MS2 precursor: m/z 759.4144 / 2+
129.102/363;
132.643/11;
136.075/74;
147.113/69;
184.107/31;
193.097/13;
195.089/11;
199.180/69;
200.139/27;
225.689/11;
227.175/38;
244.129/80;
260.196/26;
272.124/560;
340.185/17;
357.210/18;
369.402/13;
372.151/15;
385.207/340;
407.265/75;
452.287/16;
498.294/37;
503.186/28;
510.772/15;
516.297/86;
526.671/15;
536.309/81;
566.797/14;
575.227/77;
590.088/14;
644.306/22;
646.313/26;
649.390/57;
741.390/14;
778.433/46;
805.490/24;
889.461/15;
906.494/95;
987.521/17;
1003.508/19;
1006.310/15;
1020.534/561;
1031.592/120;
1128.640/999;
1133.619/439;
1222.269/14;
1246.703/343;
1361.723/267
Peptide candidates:
1. [+57.0215]-VDLLNQEIEFLK	0.80
2. something else	0.20
Measured neutral mass: 1516.814 Da
Fragment assignments:
129.102/363 a1;
132.643/11 none;
136.075/74 none;
147.113/69 y1;
184.107/31 none;
193.097/13 none;
195.089/11 none;
199.180/69 internal-LL-28;
200.139/27 none;
225.689/11 none;
227.175/38 internal-LL;
244.129/80 a2;
260.196/26 y2;
272.124/560 b2;
340.185/17 none;
357.210/18 a3;
369.402/13 none;
372.151/15 internal-NQE;
385.207/340 b3;
407.265/75 y3;
452.287/16 none;
498.294/37 b4;
503.186/28 none;
510.772/15 y8^2;
516.297/86 none;
526.671/15 none;
536.309/81 y4;
566.797/14 none;
575.227/77 none;
590.088/14 none;
644.306/22 none;
646.313/26 none;
649.390/57 y5;
741.390/14 none;
778.433/46 y6;
805.490/24 none;
889.461/15 y7-17;
906.494/95 y7;
987.521/17 none;
1003.508/19 y8-17;
1006.310/15 none;
1020.534/561 y8;
1031.592/120 none;
1128.640/999 none;
1133.619/439 y9;
1222.269/14 none;
1246.703/343 y10;
1361.723/267 y11

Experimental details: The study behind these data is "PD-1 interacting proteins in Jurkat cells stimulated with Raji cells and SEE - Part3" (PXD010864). The origin of the sample is Homo sapiens. The digesting enzyme was trypsin. Instrument = Orbitrap Fusion Lumos. Note that fragments of known charge are reported as if singly charged.